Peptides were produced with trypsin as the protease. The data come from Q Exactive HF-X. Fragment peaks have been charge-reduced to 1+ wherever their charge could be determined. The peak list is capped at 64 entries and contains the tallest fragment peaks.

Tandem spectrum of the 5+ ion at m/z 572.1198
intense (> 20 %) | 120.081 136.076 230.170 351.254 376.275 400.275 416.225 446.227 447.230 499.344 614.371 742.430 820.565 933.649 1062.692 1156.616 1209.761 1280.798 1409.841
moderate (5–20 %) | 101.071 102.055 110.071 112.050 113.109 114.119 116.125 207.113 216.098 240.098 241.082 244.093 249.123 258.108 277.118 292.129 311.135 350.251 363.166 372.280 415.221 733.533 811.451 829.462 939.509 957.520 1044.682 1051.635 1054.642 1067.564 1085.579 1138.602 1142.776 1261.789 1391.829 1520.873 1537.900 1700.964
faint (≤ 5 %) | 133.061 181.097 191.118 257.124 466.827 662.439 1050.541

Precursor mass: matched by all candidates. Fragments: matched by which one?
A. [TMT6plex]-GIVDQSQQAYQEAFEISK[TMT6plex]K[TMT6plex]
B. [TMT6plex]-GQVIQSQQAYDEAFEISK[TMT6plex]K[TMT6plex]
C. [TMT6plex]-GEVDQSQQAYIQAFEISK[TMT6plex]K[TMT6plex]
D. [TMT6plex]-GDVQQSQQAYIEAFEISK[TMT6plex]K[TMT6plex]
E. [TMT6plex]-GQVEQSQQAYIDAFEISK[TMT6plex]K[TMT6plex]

Answer: A
b and y ions matched to peaks: 18 for A, 8 for B, 7 for C, 8 for D and 7 for E.

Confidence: firm
Labelled peaks: 101.071 (Imm-Q), 102.055 (Imm-E), 120.081 (Imm-F), 136.076 (Imm-Y), 216.098 (internal-QS), 230.170 (whole tag), 240.098 (internal-QE-H2O), 244.093 (internal-DQ), 249.123 (internal-FE-CO), 257.124 (internal-QQ), 258.108 (internal-QE), 277.118 (internal-FE), 292.129 (internal-YQ), 363.166 (internal-QAY), 372.280 (a2), 376.275 (y1), 400.275 (b2), 499.344 (b3), 614.371 (b4), 733.533 (y2), 742.430 (b5), 811.451 (b6-H2O), 820.565 (y3), 829.462 (b6), 933.649 (y4), 939.509 (b7-H2O), 957.520 (b7), 1044.682 (y5-H2O), 1062.692 (y5), 1067.564 (b8-H2O), 1085.579 (b8), 1138.602 (b9-H2O), 1156.616 (b9), 1209.761 (y6), 1280.798 (y7), 1391.829 (y8-H2O), 1409.841 (y8), 1520.873 (y9-NH3), 1537.900 (y9), 1700.964 (y10)